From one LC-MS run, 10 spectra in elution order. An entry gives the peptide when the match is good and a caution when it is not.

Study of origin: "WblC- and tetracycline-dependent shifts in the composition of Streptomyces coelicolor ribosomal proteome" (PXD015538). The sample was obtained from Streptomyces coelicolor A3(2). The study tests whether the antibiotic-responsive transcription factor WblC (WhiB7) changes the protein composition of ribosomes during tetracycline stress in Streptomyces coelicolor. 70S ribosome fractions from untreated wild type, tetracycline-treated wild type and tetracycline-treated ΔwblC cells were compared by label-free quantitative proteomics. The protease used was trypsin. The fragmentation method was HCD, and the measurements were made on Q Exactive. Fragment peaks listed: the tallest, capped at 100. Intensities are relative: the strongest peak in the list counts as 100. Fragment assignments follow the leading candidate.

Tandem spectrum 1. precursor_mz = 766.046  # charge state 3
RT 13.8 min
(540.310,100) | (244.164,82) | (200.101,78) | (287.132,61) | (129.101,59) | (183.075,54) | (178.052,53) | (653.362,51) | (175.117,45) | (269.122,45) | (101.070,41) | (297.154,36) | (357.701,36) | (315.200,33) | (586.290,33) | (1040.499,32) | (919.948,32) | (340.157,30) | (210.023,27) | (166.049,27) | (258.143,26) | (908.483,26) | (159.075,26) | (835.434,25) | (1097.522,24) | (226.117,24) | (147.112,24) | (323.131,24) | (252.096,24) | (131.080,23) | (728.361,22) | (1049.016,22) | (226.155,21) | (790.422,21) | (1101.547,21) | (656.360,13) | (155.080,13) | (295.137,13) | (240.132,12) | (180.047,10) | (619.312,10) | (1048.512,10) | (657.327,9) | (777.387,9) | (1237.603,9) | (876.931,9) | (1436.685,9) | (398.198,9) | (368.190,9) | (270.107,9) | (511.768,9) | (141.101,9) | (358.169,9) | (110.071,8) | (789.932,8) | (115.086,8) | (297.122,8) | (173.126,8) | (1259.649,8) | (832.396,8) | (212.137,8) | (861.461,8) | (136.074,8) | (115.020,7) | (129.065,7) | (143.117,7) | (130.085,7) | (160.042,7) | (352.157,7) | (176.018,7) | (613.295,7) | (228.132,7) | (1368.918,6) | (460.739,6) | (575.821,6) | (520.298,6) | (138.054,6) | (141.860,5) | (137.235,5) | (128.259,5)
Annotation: 147.11 is y1 +K; 244.16 is y2 +P; 315.20 is y3 +A; 540.31 is y5 +PQ; 908.48 is y8 +PRD; 619.31 is y11 2+ +SNQ; 919.95 is y17 2+; 1048.51 is y20 2+ +SAV; 200.10 is b2 +AQ; 287.13 is b3 +S; 358.17 is b4 +A; 129.10 is y1-H2O; 130.09 is y1-NH3; 226.16 is y2-H2O; 832.40 is y15-NH3 2+; 183.08 is b2-NH3; 269.12 is b3-H2O; 270.11 is b3-NH3; 340.16 is b4-H2O; 1040.50 is b11-H2O; 240.13 is int(SAV-H2O); 258.14 is int(SAV); 297.15 is int(PQA); 101.07 is immonium Q; 1049.02 is y20 2+ isotope
Proposed sequence: AQSAVSAQVTDSNQPRDPQAPK as its M+1 isotope
Assignment confidence: strong, 90%
Alternatives: nothing close
Neutral mass: 2295.116 Da (M+1 peak) | Order not fixed by the main ion series: A1-Q2, S6-D11, S12-Q14, P15-D17, P18-Q19

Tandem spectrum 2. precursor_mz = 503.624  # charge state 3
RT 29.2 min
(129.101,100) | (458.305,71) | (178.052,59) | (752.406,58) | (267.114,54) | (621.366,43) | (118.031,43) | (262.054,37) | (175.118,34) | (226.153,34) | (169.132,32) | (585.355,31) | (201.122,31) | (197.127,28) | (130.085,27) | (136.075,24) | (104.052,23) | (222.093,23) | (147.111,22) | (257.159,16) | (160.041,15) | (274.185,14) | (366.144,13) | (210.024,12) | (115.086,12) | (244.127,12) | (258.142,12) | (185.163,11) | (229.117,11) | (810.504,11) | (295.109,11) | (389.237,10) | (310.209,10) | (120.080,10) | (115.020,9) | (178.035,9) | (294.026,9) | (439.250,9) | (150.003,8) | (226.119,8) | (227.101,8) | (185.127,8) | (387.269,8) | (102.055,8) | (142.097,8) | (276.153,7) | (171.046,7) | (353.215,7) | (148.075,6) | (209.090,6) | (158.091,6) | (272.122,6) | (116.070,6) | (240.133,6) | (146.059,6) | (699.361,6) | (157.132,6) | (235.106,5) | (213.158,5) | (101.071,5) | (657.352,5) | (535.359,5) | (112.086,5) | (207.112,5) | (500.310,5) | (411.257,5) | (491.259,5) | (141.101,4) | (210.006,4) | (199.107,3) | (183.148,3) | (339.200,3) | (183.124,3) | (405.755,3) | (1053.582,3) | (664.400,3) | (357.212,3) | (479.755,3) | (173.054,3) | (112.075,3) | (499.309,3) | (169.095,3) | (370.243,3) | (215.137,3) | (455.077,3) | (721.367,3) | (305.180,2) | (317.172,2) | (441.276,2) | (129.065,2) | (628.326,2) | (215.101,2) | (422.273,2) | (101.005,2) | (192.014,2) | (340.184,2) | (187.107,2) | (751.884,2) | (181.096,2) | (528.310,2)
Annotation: 147.11 is y1 +K; 276.15 is y2 +E; 389.24 is y3 +L; 585.36 is y5 +PV; 810.50 is y7 +PK; 405.76 is y7 2+; 441.28 is y8 2+ +A; 1053.58 is y10 +DG; 244.13 is b2 +KD; 357.21 is b3 +L; 628.33 is b6 +VDG; 699.36 is b7 +A; 129.10 is y1-H2O; 130.09 is y1-NH3; 258.14 is y2-H2O; 226.12 is b2-H2O; 227.10 is b2-NH3; 339.20 is b3-H2O; 340.18 is b3-NH3; 439.25 is b4-NH3; 102.06 is immonium E
Proposed sequence: KDLVDGAPKPVLEK
Assignment confidence: strong, 90%
Alternatives: nothing close
Neutral mass: 1507.850 Da | Order not fixed by the main ion series: K1-D2, D5-G6, P8-K9, P10-V11

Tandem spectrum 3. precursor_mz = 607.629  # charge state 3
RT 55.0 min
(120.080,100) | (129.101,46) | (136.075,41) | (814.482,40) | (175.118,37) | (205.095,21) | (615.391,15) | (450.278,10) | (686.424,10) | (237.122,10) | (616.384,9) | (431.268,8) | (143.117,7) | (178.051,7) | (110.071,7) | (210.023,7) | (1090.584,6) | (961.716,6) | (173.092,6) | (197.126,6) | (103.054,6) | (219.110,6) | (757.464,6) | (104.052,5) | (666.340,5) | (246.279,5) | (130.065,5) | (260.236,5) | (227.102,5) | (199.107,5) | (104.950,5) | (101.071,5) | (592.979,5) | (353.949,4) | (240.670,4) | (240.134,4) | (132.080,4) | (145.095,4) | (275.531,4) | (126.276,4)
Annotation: 175.12 is y1 +R; 431.27 is y3 +QK; 615.39 is y5 +AL; 686.42 is y6 +A; 757.46 is y7 +A; 814.48 is y8 +G; 205.10 is b2 +FG; 101.07 is immonium Q; 104.05 is immonium M; 120.08 is immonium F; 136.08 is immonium Y
Proposed sequence: FGTYFDGSMGAAALQKR as its M+1 isotope
Assignment confidence: strong, 90%
Alternatives: nothing close
Neutral mass: 1819.865 Da (M+1 peak) | Order not fixed by the main ion series: F1-G2, T3-M9, A13-L14, Q15-K16

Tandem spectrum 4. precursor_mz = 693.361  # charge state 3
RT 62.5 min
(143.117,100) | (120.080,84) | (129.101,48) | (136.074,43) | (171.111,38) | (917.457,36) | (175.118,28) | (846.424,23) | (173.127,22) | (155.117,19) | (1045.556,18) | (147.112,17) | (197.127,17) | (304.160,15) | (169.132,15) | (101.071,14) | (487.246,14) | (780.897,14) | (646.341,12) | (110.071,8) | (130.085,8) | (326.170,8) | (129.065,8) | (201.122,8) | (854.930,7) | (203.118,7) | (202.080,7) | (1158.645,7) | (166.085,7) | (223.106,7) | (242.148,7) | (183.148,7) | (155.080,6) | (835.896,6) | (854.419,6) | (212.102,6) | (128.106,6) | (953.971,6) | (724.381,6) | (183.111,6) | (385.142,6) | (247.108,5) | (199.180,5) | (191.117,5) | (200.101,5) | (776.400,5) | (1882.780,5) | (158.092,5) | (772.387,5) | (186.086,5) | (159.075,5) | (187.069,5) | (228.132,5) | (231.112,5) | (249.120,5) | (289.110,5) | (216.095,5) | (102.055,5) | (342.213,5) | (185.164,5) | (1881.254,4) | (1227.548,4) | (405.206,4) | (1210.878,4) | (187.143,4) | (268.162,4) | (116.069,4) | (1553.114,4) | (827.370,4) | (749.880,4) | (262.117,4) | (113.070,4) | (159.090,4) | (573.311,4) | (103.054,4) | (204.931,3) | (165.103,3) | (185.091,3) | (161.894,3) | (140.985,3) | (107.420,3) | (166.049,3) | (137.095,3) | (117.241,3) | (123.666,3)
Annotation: 175.12 is y1 +R; 304.16 is y2 +E; 405.21 is y3 +T; 646.34 is y5 +QL; 846.42 is y7 +AE; 917.46 is y8 +A; 1045.56 is y9 +K; 1158.65 is y10 +I; 780.90 is y14 2+; 854.42 is y15 2+ +F; 953.97 is y18 2+ +AGA; 171.11 is b2 +GL; 242.15 is b3 +A; 158.09 is y1-NH3; 772.39 is y14-NH3 2+; 143.12 is a2; 129.07 is int(AG); 173.13 is int(SI-CO); 183.11 is int(SI-H2O); 200.10 is int(AGA); 201.12 is int(SI); 202.08 is int(NS); 262.12 is int(FN); 289.11 is int(SNS); 101.07 is immonium Q; 102.06 is immonium E; 120.08 is immonium F
Proposed sequence: GLAGAFNSNSIKAAEQLTER as its M+1 isotope
Assignment confidence: very strong, 99%
Alternatives: nothing close
Neutral mass: 2077.061 Da (M+1 peak) | Order not fixed by the main ion series: G1-L2, G4-A5, N7-S10, A14-E15, Q16-L17

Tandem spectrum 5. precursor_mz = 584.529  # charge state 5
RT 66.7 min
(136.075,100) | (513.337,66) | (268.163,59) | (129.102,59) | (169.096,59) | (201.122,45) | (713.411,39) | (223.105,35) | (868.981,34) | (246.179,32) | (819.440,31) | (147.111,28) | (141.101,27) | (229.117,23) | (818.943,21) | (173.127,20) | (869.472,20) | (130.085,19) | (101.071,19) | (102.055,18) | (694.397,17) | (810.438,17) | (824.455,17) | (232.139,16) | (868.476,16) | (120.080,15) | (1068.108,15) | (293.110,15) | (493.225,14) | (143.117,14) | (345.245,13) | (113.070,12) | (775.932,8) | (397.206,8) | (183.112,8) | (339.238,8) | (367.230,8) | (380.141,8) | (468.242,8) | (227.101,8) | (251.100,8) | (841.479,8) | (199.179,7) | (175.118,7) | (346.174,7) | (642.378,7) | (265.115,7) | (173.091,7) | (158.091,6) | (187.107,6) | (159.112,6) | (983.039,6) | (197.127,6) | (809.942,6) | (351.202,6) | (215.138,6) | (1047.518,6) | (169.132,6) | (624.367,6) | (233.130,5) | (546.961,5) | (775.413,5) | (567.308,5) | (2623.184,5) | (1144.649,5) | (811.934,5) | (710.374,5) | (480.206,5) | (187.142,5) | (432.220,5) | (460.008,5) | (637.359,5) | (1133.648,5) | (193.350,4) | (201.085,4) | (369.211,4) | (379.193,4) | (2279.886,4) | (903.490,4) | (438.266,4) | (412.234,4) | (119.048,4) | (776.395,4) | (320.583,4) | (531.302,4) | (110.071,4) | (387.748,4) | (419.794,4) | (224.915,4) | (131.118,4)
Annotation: 147.11 is y1 +K; 246.18 is y2 +V; 345.25 is y3 +V; 173.13 is y3 2+; 513.34 is y5 +PA; 642.38 is y6 +E; 713.41 is y7 +A; 841.48 is y8 +Q; 201.12 is b2 +LS; 493.23 is b4 +YE; 637.36 is b11 2+; 818.94 is b14 2+ +IYS; 868.48 is b15 2+ +V; 129.10 is y1-H2O; 130.09 is y1-NH3; 624.37 is y6-H2O; 824.46 is y8-NH3; 412.23 is y8-H2O 2+; 183.11 is b2-H2O; 346.17 is b3-H2O; 809.94 is b14-H2O 2+; 810.44 is b14-NH3 2+; 268.16 is int(PAV); 367.23 is int(PAVV); 380.14 is int(SYE); 397.21 is int(PEGI); 101.07 is immonium Q; 102.06 is immonium E; 136.08 is immonium Y; 819.44 is b14 2+ isotope; 868.98 is b15 2+ isotope
Proposed sequence: LSYEIKKKPEGIYSVIDLQAEPAVVK as its M+1 isotope
Assignment confidence: strong, 90%
Alternatives: nothing close
Neutral mass: 2917.609 Da (M+1 peak) | Order not fixed by the main ion series: L1-S2, Y3-E4, I5-G11, I12-S14, I16-L18, P22-A23

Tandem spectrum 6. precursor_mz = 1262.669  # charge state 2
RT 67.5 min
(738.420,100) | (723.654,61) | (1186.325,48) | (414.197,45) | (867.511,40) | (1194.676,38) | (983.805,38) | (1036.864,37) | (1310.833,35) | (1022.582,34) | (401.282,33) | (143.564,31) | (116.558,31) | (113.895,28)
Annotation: 738.42 is y7; 1194.68 is y12; 414.20 is b4
Proposed sequence: NGLEVDSNTIVWTAGVKPNPALAR as its M+2 isotope
Assignment confidence: weak, 60%
Alternatives: nothing close
Neutral mass: 2523.323 Da (M+2 peak)

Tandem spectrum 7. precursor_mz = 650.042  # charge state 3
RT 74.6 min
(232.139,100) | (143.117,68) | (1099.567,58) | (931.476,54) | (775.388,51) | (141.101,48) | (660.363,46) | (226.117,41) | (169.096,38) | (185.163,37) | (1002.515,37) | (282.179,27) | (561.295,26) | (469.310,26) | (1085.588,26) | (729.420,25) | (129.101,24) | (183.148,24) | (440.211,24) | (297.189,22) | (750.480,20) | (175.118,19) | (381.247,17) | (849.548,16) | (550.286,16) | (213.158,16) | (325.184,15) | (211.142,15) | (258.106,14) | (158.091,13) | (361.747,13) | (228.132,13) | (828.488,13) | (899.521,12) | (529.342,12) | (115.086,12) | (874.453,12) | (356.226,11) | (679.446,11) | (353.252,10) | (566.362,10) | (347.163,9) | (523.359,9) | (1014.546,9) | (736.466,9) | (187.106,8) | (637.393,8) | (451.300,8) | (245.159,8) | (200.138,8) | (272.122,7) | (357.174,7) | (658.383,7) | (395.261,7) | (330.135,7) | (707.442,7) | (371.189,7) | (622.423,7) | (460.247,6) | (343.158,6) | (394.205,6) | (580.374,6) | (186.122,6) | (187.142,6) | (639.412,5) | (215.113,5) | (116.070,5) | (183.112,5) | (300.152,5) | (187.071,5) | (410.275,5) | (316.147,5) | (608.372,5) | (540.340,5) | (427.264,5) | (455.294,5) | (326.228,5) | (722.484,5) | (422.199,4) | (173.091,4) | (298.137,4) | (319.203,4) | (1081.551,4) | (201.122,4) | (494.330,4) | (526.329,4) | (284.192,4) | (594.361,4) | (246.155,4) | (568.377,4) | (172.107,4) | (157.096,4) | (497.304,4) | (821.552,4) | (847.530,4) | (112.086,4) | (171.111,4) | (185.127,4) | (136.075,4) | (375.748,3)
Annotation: 175.12 is y1 +R; 232.14 is y2 +G; 347.16 is y3 +D; 460.25 is y4 +I; 561.30 is y5 +T; 660.36 is y6 +V; 775.39 is y7 +D; 874.45 is y8 +V; 931.48 is y9 +G; 1002.52 is y10 +A; 1099.57 is y11 +P; 550.29 is y11 2+; 171.11 is b1 +[Carbamidomethyl]-I; 228.13 is b2 +G; 356.23 is b3 +K; 469.31 is b4 +L; 566.36 is b5 +P; 679.45 is b6 +I; 750.48 is b7 +A; 375.75 is b7 2+; 849.55 is b8 +V; 158.09 is y1-NH3; 215.11 is y2-NH3; 330.14 is y3-NH3; 1081.55 is y11-H2O; 451.30 is b4-H2O; 143.12 is a1; 200.14 is a2; 722.48 is a7; 821.55 is a8; 129.10 is int(GV-CO); 141.10 is int(PA-CO); 157.10 is int(GV); 169.10 is int(PA); 183.11 is int(VT-H2O); 183.15 is int(LP-CO); 185.13 is int(IA); 186.12 is int(GK); 201.12 is int(VT); 211.14 is int(LP); 226.12 is int(PAG); 272.12 is int(GVD); 282.18 is int(PIA); 284.19 is int(IAV); 298.14 is int(DVT-H2O); 316.15 is int(DVT); 325.18 is int(VPAG); 343.16 is int(AGVD); 371.19 is int(GVDV); 381.25 is int(PIAV); 395.26 is int(LPIA); 440.21 is int(PAGVD); 112.09 is immonium R-NH3
Proposed sequence: [Carbamidomethyl]-IGKLPIAVPAGVDVTIDGR
Assignment confidence: strong, 85%
Alternatives: nothing close
Neutral mass: 1947.104 Da | Order not fixed by the main ion series: none

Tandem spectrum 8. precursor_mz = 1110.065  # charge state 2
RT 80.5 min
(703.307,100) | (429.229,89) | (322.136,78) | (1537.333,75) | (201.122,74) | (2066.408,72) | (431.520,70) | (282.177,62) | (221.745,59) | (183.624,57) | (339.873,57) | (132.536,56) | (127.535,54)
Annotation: 703.31 is y7; 201.12 is b2 +LS; 429.23 is b4 +VE; 282.18 is b3-H2O
Proposed sequence: LSVEIPDNSFTVIVGPNAC[Carbamidomethyl]GK as its M+2 isotope
Assignment confidence: weak, 60%
Alternatives: nothing close
Neutral mass: 2218.115 Da (M+2 peak)

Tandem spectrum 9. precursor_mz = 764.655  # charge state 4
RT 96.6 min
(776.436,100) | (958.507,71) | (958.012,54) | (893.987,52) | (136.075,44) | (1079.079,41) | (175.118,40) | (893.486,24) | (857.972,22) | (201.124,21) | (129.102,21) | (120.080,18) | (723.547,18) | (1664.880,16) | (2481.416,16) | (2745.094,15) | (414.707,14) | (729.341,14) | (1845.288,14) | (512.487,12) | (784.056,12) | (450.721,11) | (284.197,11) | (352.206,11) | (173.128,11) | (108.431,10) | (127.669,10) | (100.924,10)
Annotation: 175.12 is y1 +R; 776.44 is y14 2+; 857.97 is y15 2+ +Y; 893.49 is y16 2+ +A; 958.01 is y17 2+ +E; 201.12 is b2 +VT; 729.34 is b8; 173.13 is a2; 136.08 is immonium Y; 893.99 is y16 2+ isotope; 958.51 is y17 2+ isotope
Proposed sequence: VTDAEAAAVAGALEAYPATLSEDRLPLLAR as its M+1 isotope
Assignment confidence: weak, 60%
Alternatives: nothing close
Neutral mass: 3054.591 Da (M+1 peak)

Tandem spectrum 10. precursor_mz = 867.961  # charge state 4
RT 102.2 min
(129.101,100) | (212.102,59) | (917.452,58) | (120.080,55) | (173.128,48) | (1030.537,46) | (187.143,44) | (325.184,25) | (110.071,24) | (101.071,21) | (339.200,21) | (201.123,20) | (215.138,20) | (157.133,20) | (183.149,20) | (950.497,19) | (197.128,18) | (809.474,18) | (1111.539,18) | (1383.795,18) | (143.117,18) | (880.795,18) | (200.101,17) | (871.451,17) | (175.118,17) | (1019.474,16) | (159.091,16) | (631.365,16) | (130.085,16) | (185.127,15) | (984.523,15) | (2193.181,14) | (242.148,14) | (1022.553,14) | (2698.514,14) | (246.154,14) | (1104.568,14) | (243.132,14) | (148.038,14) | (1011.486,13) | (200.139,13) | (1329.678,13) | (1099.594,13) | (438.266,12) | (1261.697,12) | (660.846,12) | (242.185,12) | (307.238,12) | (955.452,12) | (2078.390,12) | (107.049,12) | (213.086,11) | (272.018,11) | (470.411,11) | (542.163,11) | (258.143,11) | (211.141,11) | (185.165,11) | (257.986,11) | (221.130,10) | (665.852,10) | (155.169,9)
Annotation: 175.12 is y1 +R; 246.15 is y2 +A; 631.37 is y5 +AWK; 917.45 is y8 +GND; 1030.54 is y9 +L; 1329.68 is y23 2+; 242.19 is b2 +IK; 809.47 is b7; 325.18 is int(PNL); 438.27 is int(PNLL); 101.07 is immonium Q; 120.08 is immonium F; 159.09 is immonium W
Proposed sequence: IKEPLEVPNLLALQTESFDWLLGNDAWKAR as its M+2 isotope
Assignment confidence: very weak, 35%
Alternatives: IKEPLEVPNLLALQ[Deamidated]TESFDWLLGNDAWKAR as its M+1 isotope [very weak, 25%]
The extra dalton could be deamidation or an isotope peak.
Neutral mass: 3467.815 Da (M+2 peak)